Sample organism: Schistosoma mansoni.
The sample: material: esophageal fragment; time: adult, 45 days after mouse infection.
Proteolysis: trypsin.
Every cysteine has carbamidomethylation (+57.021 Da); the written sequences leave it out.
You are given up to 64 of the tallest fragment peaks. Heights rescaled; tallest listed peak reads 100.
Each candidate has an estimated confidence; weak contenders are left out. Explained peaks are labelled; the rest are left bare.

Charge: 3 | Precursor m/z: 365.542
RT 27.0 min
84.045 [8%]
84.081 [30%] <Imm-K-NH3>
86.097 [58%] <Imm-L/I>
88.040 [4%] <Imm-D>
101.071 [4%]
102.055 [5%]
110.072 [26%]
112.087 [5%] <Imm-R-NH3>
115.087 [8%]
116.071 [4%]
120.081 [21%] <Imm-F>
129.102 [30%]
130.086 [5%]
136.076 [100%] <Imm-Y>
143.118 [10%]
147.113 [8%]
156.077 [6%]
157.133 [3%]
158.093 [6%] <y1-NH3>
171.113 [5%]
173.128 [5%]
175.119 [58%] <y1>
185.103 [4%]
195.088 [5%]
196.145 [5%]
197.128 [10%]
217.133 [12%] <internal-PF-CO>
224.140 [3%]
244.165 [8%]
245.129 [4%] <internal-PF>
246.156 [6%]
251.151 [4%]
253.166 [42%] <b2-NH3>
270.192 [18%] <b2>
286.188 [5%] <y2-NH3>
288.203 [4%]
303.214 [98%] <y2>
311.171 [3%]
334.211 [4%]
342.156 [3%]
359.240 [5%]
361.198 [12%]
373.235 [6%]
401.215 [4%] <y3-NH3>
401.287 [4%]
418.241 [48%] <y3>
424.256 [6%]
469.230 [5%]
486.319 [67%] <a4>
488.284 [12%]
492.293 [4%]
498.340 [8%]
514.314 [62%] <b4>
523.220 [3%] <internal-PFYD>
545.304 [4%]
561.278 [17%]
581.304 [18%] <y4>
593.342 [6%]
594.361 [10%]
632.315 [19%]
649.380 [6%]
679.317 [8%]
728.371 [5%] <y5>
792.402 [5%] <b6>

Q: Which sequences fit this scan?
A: LRPFYDKR 99%

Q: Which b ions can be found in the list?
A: b2, b4 and b6.

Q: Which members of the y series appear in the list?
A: y1, y2, y3, y4 and y5.

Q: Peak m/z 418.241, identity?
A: m/z 418.241: y3, the last 3 residues (DKR), charge 1+.

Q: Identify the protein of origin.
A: 40S ribosomal protein S6 (G4LXT2), residues 24 to 31.